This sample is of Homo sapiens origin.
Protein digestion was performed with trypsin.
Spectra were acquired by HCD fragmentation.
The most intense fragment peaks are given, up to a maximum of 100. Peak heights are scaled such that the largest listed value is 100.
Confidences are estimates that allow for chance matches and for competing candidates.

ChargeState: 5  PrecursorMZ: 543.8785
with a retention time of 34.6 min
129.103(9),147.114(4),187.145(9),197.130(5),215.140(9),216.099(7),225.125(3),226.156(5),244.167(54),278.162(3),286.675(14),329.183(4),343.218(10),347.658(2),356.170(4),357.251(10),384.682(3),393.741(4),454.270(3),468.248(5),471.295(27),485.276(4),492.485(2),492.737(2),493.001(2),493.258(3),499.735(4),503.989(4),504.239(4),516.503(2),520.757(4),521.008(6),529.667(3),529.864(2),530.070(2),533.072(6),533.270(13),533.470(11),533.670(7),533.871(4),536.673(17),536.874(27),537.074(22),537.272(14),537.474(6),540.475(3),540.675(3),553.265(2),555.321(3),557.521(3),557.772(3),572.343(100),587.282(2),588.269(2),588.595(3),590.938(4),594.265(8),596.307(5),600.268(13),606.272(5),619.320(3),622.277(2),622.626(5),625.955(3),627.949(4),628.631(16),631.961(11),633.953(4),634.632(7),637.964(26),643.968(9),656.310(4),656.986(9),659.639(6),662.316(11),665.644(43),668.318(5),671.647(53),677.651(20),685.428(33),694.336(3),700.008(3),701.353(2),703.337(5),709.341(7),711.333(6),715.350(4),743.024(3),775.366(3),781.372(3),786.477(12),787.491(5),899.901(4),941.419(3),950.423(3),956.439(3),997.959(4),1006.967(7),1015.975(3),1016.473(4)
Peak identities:
- y1, 147.114
- y2, 244.167
- y3, 357.251
- y4, 471.295
- y5, 572.343
- y5++, 286.675
- y6, 685.428
- y6++, 343.218
- y7, 786.477
- y7++, 393.741
- y20+++, 701.353
- b17+++, 606.272
- b18+++, 643.968
- b19++, 1015.975
- b19+++, 677.651
- b20+++, 715.350
- y1-H2O, 129.103
- y2-H2O, 226.156
- y4-NH3, 454.270
- y5-NH3, 555.321
- y5-NH3++, 278.162
- b2-H2O, 225.125
- b4-H2O, 468.248
- b5-H2O, 596.307
- b6-H2O, 711.333
- b6-H2O++, 356.170
- b7-H2O++, 384.682
- b17-H2O++, 899.901
- b18-H2O++, 956.439
- b19-H2O++, 1006.967
- a2, 215.140
- prec-NH3^5, 540.475
- TN internal, 216.099
- ITN internal, 329.183
- LKDQ internal, 485.276
- prec-NH3^5 M+1, 540.675
- b19++ M+1, 1016.473
Putative peptide: ELKDQDGGGDDKREEGSLTITNIPK (very likely)
PTMs: none | Elemental formula: C112H187N33O45 | Theoretical neutral mass: 2714.3359 Da | Explained intensity: 46% | Species: Homo sapiens | Precursor neutral mass: 2714.356 Da | Order not fixed by the main ion series: E1-Q5, D6-S17